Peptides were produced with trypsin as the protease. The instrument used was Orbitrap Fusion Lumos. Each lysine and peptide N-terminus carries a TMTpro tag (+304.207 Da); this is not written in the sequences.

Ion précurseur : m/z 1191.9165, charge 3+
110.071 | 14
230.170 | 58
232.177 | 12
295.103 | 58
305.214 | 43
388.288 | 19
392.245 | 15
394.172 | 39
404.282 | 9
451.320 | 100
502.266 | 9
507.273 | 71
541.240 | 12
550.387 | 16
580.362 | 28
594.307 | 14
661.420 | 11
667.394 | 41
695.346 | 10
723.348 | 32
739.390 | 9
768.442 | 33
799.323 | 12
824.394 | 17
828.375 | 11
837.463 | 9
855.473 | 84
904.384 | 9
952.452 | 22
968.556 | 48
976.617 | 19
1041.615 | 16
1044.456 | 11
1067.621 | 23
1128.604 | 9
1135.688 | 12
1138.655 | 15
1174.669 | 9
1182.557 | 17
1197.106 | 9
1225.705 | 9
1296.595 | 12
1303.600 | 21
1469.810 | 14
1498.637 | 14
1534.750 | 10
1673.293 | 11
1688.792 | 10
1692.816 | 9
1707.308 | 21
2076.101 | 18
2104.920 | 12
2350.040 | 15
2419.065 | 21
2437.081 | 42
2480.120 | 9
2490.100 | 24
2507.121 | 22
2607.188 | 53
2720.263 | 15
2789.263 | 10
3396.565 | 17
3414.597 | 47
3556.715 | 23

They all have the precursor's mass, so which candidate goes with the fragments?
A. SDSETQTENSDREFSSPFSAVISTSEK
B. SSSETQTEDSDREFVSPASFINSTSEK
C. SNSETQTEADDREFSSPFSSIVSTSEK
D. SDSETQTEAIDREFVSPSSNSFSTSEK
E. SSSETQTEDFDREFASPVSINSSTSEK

A.

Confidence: 99%
Assignments: whole tag at 305.21, b1+ at 392.25, y1+ at 451.32, int. PFSAV at 502.27, b2+ at 507.27, y2+ at 580.36, b3+ at 594.31, y3+ at 667.39, b4+ at 723.35, y4+ at 768.44, b5+ at 824.39, y5-H2O+ at 837.46, y5+ at 855.47, b6+ at 952.45, y6+ at 968.56, b16-NH3++ at 1044.46, y7+ at 1067.62, y8+ at 1138.66, b8+ at 1182.56, y9+ at 1225.71, b9+ at 1296.60, b21++ at 1303.60, y11+ at 1469.81, b11+ at 1498.64, y16+ at 2076.10, b16+ at 2104.92, b19-NH3+ at 2419.07, b20-NH3+ at 2490.10, b20+ at 2507.12, b23-NH3+ at 2789.26